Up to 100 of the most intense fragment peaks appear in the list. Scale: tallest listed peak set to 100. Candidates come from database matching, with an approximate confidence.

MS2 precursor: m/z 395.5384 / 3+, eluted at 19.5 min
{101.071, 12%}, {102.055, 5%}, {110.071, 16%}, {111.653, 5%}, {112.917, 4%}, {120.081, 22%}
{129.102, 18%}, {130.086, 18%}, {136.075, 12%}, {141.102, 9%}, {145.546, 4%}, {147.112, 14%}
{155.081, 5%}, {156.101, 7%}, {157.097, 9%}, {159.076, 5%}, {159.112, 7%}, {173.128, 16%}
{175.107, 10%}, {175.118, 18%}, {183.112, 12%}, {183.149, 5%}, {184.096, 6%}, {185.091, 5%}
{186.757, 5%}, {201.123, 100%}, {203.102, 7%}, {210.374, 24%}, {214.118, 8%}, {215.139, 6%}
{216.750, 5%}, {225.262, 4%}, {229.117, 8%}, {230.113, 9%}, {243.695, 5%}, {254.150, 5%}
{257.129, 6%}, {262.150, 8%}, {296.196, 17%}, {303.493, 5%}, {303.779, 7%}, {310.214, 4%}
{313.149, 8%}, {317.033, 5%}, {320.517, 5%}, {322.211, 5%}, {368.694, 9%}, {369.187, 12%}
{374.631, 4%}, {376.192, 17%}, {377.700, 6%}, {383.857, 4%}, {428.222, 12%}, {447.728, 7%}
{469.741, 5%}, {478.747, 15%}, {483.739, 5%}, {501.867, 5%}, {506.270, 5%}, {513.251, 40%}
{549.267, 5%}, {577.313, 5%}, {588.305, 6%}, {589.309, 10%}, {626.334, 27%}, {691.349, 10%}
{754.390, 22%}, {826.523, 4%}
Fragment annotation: 175.118 -> y1, 262.150 -> y2, 376.192 -> y3, 513.251 -> y4, 257.129 -> y4(2+), 626.334 -> y5, 754.390 -> y6, 377.700 -> y6(2+), 428.222 -> y7(2+), 478.747 -> y8(2+), 229.117 -> b2, 368.694 -> y6-H2O(2+), 369.187 -> y6-NH3(2+), 469.741 -> y8-H2O(2+), 201.123 -> a2, 175.107 -> TT-CO internal, 185.091 -> TT-H2O internal, 203.102 -> TT internal, 215.139 -> LT internal, 230.113 -> TQ internal, 101.071 -> imm Q, 110.071 -> imm H
Putative peptide: DLTTQLHNSR
Confidence: 0.99
Close rivals: n/a
Molecular formula: C48H81N17O18
Monoisotopic mass: 1183.5945 Da
Mass error: -1.0 ppm
Matched intensity: 50%
Bond coverage: 8 of 9
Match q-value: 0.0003

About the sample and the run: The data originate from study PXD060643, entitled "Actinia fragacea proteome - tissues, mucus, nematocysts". Species of origin: Actinia fragacea. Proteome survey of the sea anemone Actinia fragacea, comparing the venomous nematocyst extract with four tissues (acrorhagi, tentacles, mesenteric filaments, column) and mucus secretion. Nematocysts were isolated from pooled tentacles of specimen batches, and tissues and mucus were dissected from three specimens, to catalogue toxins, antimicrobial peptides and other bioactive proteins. The sample: extract: SDT buffer protein extract, trypsin digest. Digestion was done with trypsin. Instrument: Q Exactive HF (fragmentation by HCD).